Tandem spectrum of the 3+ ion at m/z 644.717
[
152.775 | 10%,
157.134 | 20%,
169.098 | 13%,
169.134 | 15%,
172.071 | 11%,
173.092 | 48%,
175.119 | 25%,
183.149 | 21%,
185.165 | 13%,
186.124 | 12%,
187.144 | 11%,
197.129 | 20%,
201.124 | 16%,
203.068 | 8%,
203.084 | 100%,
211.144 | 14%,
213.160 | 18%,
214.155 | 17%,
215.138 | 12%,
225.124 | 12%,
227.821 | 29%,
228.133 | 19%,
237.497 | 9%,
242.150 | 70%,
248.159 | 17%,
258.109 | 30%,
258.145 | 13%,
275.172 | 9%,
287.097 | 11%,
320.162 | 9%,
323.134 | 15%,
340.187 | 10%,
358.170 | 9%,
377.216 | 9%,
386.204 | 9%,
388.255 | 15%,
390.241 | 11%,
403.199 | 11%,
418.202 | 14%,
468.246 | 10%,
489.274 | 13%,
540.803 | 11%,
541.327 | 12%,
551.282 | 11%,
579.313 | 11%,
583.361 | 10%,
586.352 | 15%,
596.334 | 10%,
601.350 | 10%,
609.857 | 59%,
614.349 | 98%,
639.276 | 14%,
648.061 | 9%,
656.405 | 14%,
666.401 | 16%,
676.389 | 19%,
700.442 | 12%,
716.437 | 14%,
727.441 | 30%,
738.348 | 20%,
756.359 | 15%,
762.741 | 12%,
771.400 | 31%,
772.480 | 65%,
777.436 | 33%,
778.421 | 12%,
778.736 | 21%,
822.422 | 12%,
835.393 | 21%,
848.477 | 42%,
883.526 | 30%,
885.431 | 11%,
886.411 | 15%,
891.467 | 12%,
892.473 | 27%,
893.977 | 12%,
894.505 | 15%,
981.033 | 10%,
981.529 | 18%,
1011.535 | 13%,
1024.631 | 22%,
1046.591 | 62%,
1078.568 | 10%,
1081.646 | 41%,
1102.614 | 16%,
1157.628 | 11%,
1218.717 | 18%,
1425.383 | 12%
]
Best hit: SSTILVIHGPNLNLLGKR (strong, 90%)
Share of listed intensity explained: 18% | Bonds covered: 7 of 17 | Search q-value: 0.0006 | Observed mass: 1931.129 Da | Residues the ladder does not order: S1-I4, L5-V6, P10-L12, N13-K17
Interpreted peaks: 175.119 y1 | 258.109 b3-18 | 541.327 y10(2+) | 601.350 b6 | 609.857 y11(2+) | 666.401 y12(2+) | 700.442 y6 | 772.480 y14(2+) | 1024.631 y9 | 1081.646 y10 | 1218.717 y11
Likely also present: LQYGVIPELQK (2+, m/z 644.37): 242.150 b2 | 275.172 y2 | 388.255 y3 | 614.349 y5 | 883.526 y8 | 1046.591 y9

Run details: The proteins had been digested by trypsin. The instrument in this experiment was Orbitrap Exploris 240.